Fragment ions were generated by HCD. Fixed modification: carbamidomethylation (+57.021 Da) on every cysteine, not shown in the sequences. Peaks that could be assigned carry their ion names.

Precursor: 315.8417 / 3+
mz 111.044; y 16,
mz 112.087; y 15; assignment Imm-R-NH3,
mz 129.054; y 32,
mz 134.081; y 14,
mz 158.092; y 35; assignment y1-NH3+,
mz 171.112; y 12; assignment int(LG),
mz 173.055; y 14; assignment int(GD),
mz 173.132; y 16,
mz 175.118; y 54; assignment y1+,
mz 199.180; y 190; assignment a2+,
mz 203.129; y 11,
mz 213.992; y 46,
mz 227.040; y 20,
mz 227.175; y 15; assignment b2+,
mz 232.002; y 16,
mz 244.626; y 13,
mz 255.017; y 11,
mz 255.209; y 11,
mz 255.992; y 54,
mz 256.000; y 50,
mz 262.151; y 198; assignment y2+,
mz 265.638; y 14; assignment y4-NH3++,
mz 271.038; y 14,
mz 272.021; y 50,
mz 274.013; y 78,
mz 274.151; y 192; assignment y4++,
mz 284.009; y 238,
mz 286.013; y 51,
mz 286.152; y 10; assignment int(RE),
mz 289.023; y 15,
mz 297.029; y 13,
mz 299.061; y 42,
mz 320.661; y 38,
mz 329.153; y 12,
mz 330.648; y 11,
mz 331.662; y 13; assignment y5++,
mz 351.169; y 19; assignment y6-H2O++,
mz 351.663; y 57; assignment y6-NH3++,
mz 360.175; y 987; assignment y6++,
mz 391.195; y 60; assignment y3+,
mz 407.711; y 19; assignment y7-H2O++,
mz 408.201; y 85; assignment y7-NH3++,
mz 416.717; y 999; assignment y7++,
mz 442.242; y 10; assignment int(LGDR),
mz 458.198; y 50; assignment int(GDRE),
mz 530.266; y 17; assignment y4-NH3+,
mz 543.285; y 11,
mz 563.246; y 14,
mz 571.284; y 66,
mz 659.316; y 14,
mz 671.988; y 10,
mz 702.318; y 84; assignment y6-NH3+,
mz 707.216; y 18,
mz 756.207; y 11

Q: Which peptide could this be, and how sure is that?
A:
1. LLGDRESR (prob. 99%)